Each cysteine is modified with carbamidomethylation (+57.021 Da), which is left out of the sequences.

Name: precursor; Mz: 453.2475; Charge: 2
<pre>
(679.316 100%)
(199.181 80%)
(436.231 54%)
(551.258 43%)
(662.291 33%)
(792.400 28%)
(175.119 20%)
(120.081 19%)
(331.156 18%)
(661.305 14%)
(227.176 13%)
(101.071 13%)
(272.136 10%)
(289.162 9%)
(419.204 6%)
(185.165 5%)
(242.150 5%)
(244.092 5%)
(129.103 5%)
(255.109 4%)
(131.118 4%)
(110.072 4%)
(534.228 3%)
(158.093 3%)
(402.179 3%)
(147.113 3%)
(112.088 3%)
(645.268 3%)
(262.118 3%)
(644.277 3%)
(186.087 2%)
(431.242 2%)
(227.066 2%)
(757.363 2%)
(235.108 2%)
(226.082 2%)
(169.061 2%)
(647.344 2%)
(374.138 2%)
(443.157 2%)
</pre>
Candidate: LLQDFNR (0.99)
Molecular formula: C40H64N12O12 | Error: +4.2 ppm | Explained intensity: 89% | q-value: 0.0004 | Protein match: DNA-dependent protein kinase catalytic subunit (PRKDC, P78527) | Organism: Homo sapiens | Observed mass: 904.480 Da | Order taken from the database: none
Matched peaks:
<pre>
(679.316 100%) [y5]
(199.181 80%) [a2]
(436.231 54%) [y3]
(551.258 43%) [y4]
(662.291 33%) [y5-17]
(792.400 28%) [y6]
(175.119 20%) [y1]
(120.081 19%) [F immonium]
(331.156 18%) [y5-18^2]
(661.305 14%) [y5-18]
(227.176 13%) [b2]
(101.071 13%) [Q immonium]
(272.136 10%) [y2-17]
(289.162 9%) [y2]
(419.204 6%) [y3-17]
(185.165 5%) [n/a]
(242.150 5%) [int. LQ]
(244.092 5%) [int. QD]
(129.103 5%) [n/a]
(255.109 4%) [n/a]
(131.118 4%) [n/a]
(110.072 4%) [n/a]
(534.228 3%) [y4-17]
(158.093 3%) [y1-17]
(402.179 3%) [n/a]
(147.113 3%) [n/a]
(112.088 3%) [R-17 immonium]
(645.268 3%) [n/a]
(262.118 3%) [int. FN]
(644.277 3%) [n/a]
(186.087 2%) [n/a]
(431.242 2%) [n/a]
(227.066 2%) [n/a]
(757.363 2%) [n/a]
(235.108 2%) [n/a]
(226.082 2%) [n/a]
(169.061 2%) [n/a]
(647.344 2%) [n/a]
(374.138 2%) [n/a]
(443.157 2%) [n/a]
</pre>

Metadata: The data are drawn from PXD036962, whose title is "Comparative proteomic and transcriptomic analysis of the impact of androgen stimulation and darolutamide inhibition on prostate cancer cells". The sample comes from Homo sapiens. Sample conditions: strain: VCaP; material: prostate cancer cell line. Peptides were produced with trypsin as the protease. Acquisition: HCD on Q Exactive Plus.